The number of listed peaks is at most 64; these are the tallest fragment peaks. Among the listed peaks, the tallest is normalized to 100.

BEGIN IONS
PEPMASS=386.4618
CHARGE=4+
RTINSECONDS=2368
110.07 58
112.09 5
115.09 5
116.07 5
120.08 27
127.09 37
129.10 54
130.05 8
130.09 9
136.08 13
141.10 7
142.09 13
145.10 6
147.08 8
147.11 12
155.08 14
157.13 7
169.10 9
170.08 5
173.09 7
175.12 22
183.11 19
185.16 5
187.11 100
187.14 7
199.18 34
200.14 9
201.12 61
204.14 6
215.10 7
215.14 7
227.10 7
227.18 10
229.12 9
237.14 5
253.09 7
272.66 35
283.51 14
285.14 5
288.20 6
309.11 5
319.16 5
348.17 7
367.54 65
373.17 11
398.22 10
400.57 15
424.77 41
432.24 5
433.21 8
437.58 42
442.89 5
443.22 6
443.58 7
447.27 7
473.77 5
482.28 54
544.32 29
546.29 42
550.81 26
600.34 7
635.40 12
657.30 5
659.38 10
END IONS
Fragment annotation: {"y1+ +R": 175.12, "y2+ +I": 288.20, "y5+ +PIH": 635.40, "y7++ +GR": 424.77, "y7+++": 283.51, "y8++ +D": 482.28, "y9++ +H": 550.81, "y9+++": 367.54, "y10++ +V": 600.34, "y10+++": 400.57, "y11+++ +E": 443.58, "b2+ +DV": 215.10, "y8-NH3++": 473.77, "a2+": 187.11, "int VE-CO": 201.12, "int VE": 229.12, "int VH": 237.14, "int HD": 253.09, "imm H": 110.07, "imm R-NH3": 112.09}
Leading candidate: DVEVHDGRPIHIR
P(correct): 99%
PTMs: none
Elemental formula: C66H107N23O20
Theoretical neutral mass: 1541.8063 Da
Bonds covered: 8 of 12
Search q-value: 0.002
Residues whose order the peaks leave open: D1-V2, G7-R8, P9-H11

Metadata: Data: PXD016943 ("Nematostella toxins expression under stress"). Organism: Nematostella vectensis. The proteins were cleaved with trypsin. Run on Q Exactive, fragmented with HCD.